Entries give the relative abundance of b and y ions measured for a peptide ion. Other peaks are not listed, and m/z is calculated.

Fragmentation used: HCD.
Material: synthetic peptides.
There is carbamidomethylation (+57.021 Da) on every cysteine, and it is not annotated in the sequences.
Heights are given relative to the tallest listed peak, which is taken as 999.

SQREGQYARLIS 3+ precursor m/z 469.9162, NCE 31
106.050 300 y1
186.603 10 b3 2+
216.098 140 b2
219.134 30 y2
279.635 90 b5 2+
343.664 70 b6 2+
361.713 40 y6 2+
372.199 90 b3
425.196 20 b7 2+
488.319 200 y4
501.242 60 b4
538.765 999 b9 2+
558.263 210 b5
559.356 729 y5
595.307 849 b10 2+
596.825 519 y10 2+
651.849 400 b11 2+
660.855 140 y11 2+
686.322 410 b6
722.420 779 y6
850.478 20 y7

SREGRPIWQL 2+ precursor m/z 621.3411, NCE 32
132.102 175 y1
244.140 300 b2
260.160 350 y2
342.183 75 b6 2+
373.183 325 b3
398.725 200 b7 2+
430.204 100 b4
446.240 275 y3
491.764 425 b8 2+
555.794 824 b9 2+
577.825 125 y9 2+
586.306 375 b5
656.377 275 y5
869.499 599 y7
982.522 100 b8
998.542 999 y8

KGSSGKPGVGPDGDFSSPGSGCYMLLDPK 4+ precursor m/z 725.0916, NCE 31
147.113 90 y1
186.124 40 b2
244.166 999 y2
273.156 30 b3
359.193 120 y3
360.188 40 b4
417.209 30 b5
472.277 70 y4
476.764 20 b11 2+
534.278 80 b12 2+
545.304 90 b6
562.788 20 b13 2+
585.361 120 y5
620.302 420 b14 2+
642.357 20 b7
669.315 200 y12 2+
693.836 110 b15 2+
712.831 20 y13 2+
716.401 150 y6
737.352 90 b16 2+
780.868 270 b17 2+
798.447 50 b9
829.394 20 b18 2+
855.468 20 b10
857.905 50 b19 2+
879.464 140 y7
901.421 40 b20 2+
929.932 40 b21 2+
1009.947 40 b22 2+
1039.495 70 y8
1067.548 20 b12
1096.517 120 y9
1156.999 20 b24 2+
1183.549 30 y10
1240.570 90 y11
1337.623 40 y12

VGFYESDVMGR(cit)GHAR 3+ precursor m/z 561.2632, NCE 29
157.097 270 b2
175.119 120 y1
192.111 10 y3 2+
220.622 20 y4 2+
246.156 160 y2
304.166 320 b3
327.675 80 y6 2+
383.215 110 y3
393.195 130 y7 2+
440.236 659 y4
442.730 130 y8 2+
467.229 40 b4
500.243 110 y9 2+
543.759 619 y10 2+
596.271 20 b5
597.322 90 y5
608.280 799 y11 2+
654.343 799 y6
689.812 959 y12 2+
763.346 310 y13 2+
785.384 749 y7
791.857 999 y14 2+
798.330 140 b7
884.452 220 y8
897.399 40 b8
999.479 130 y9
1086.511 310 y10
1215.553 110 y11

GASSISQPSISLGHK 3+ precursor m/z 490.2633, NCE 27
129.066 210 b2
147.113 40 y1
216.098 280 b3
271.158 20 y5 2+
284.172 20 y2
303.130 20 b4
327.700 20 y6 2+
341.193 70 y3
416.214 40 b5
419.743 390 y8 2+
454.277 50 y4
483.772 30 y9 2+
503.246 40 b6
527.288 230 y10 2+
541.309 250 y5
583.830 180 y11 2+
627.346 110 y12 2+
654.393 120 y6
670.862 180 y13 2+
741.425 90 y7
838.478 999 y8
966.537 30 y9
1053.569 120 y10

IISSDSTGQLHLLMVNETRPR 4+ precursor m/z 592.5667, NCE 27
227.175 230 b2
265.164 11 y4 2+
314.207 23 b3
555.307 46 y14 3+
558.303 23 y9 2+
588.989 23 y15 3+
614.845 23 y10 2+
618.000 161 y16 3+
656.342 161 y17 3+
683.372 115 b13 2+
685.353 184 y18 3+
714.364 999 y19 3+
739.917 80 y12 2+
752.058 46 y20 3+
803.946 57 y13 2+
832.457 253 y14 2+
882.981 138 y15 2+
926.497 126 y16 2+
984.010 149 y17 2+
1027.526 34 y18 2+
1071.042 11 y19 2+

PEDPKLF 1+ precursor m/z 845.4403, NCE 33
166.086 10 y1
227.103 50 b2
279.170 80 y2
342.130 430 b3
407.265 180 y3
439.182 80 b4
504.318 999 y4
567.277 290 b5
619.345 40 y5
680.361 380 b6
748.388 30 y6

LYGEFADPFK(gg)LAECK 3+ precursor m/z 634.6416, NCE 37
147.113 170 y1
277.155 250 b2
307.143 779 y2
334.176 100 b3
436.186 230 y3
463.219 30 b4
505.260 80 y7 2+
507.223 609 y4
553.787 599 y8 2+
611.300 30 y9 2+
620.307 799 y5
796.351 50 b7
862.445 430 y6
1009.514 230 y7
1106.566 999 y8
1221.593 250 y9
1292.630 120 y10
1439.699 50 y11

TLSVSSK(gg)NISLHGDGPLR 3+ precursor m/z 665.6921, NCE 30
175.119 150 y1
215.139 350 b2
302.171 160 b3
376.196 100 y7 2+
442.277 300 y4
476.254 60 y9 2+
532.796 50 y10 2+
557.304 50 y5
589.817 80 y11 2+
614.326 300 y6
710.886 190 y12 2+
751.385 230 y7
754.402 300 y13 2+
797.918 989 y14 2+
847.453 420 y15 2+
864.469 110 y8
890.969 999 y16 2+
951.501 280 y9
1064.585 90 y10
1178.628 60 y11

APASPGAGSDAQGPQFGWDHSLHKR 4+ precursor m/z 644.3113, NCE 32
169.097 100 b2
175.119 160 y1
240.134 70 b3
303.214 60 y2
320.698 10 y5 2+
327.166 300 b4
389.228 120 y6 2+
440.273 80 y3
446.741 40 y7 2+
481.241 90 b6
503.257 290 y12 3+
522.264 70 y13 3+
539.781 40 y8 2+
552.278 130 b7
553.357 40 y4
568.291 290 y9 2+
609.299 80 b8
640.389 100 y5
641.826 430 y10 2+
696.331 60 b9
705.855 110 y11 2+
750.026 70 y21 3+
754.381 589 y12 2+
777.448 220 y6
779.037 10 y22 3+
782.892 999 y13 2+
811.358 509 b10
846.921 70 y14 2+
882.395 200 b11
892.475 80 y7
939.953 30 y16 2+
983.469 10 y17 2+
1010.454 50 b12
1067.475 40 b13
1078.554 40 y8
1135.576 100 y9
1282.644 70 y10

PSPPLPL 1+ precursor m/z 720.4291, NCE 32
185.092 90 b2
229.155 160 y2
282.145 80 b3
342.239 20 y3
379.198 50 b4
439.292 30 y4
492.282 210 b5
536.344 999 y5
589.334 20 b6

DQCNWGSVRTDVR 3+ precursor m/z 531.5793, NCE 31
175.119 80 y1
244.093 240 b2
274.187 999 y2
323.685 20 y5 2+
404.123 40 b3
416.735 50 y7 2+
445.246 290 y8 2+
490.262 10 y4
538.286 200 y9 2+
595.307 340 y10 2+
675.323 879 y11 2+